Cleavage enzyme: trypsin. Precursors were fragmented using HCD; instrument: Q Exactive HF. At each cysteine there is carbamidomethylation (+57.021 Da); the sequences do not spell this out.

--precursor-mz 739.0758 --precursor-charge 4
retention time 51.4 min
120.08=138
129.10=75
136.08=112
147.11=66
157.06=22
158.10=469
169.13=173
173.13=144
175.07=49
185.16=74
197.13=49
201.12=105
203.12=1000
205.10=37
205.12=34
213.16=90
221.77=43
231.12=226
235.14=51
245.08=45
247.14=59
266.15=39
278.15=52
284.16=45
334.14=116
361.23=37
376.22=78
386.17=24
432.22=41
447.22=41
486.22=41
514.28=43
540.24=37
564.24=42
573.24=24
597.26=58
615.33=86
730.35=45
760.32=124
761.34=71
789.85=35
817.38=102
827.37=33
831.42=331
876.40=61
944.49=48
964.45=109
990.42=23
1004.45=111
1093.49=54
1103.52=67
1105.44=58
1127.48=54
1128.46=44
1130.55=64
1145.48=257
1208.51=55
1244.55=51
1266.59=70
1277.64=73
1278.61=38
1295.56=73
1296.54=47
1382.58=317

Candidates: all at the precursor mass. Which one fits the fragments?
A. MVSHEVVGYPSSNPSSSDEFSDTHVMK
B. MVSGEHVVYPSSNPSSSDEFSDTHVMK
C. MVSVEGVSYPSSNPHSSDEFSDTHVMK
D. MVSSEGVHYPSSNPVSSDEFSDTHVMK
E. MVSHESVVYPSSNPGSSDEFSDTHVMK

Candidate D, MVSSEGVHYPSSNPVSSDEFSDTHVMK.

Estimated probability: 99%
Peaks accounted for: 120.08 imm F, 129.10 y1-H2O, 136.08 imm Y, 147.11 y1, 157.06 int SS-H2O, 169.13 int PV-CO, 175.07 int SS, 197.13 int PV, 203.12 a2, 231.12 b2, 245.08 int DE, 266.15 int PVS-H2O, 278.15 y2, 284.16 int PVS, 386.17 int PSSN, 486.22 int PVSSD, 514.28 y4, 615.33 y5, 730.35 y6, 789.85 y14(2+), 817.38 y7, 827.37 b8, 964.45 y8, 990.42 b9, 1093.49 y9, 1208.51 y10, 1295.56 y11, 1382.58 y12
Probably mixed in: VLYVQDSLEGEAR (2+, m/z 739.87): 213.16 b2, 376.22 b3, 432.22 y4, 876.40 y8, 1004.45 y9, 1266.59 y11